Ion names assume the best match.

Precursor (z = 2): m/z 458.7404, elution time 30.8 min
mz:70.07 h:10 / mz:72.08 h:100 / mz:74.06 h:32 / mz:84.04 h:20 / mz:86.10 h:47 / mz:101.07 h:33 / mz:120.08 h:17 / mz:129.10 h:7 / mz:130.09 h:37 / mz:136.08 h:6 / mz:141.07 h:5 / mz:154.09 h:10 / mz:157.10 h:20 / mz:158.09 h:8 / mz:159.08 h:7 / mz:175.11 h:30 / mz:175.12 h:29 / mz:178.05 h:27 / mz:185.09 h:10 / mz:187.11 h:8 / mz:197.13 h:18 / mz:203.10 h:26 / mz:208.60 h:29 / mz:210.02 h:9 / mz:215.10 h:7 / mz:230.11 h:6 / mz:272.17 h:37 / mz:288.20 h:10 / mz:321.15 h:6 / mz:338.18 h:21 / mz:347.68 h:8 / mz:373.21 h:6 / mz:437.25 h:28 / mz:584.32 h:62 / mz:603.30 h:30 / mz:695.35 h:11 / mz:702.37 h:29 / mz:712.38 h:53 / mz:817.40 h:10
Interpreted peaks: y1 +R at 175.12 | y5 at 603.30 | y6 +V at 702.37 | y7 +D at 817.40 | b2 +VD at 215.10 | y1-NH3 at 158.09 | a2 at 187.11 | immonium V at 72.08 | immonium E-H2O at 84.04 | immonium L/I at 86.10
First choice: VDVGEEIR
Reliability: near certain, 98%
Elemental formula: C38H65N11O15; Calculated mass: 915.4662 Da; Error: +0.1 ppm; Matched intensity: 33%; Bonds covered: 4 of 7; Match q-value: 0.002; Source protein: Aspartate--tRNA(Asp/Asn) ligase (aspS, A0A9R0U866); Residues the ladder does not order: G4-I7

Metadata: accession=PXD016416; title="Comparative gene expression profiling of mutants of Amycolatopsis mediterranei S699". Sample species: Amycolatopsis mediterranei S699. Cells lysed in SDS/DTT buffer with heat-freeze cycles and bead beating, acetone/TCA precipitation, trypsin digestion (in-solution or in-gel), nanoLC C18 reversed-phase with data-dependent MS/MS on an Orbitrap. Experimental condition: material: cells. Enzymatic digestion was performed using trypsin. Acquisition instrument: Q Exactive.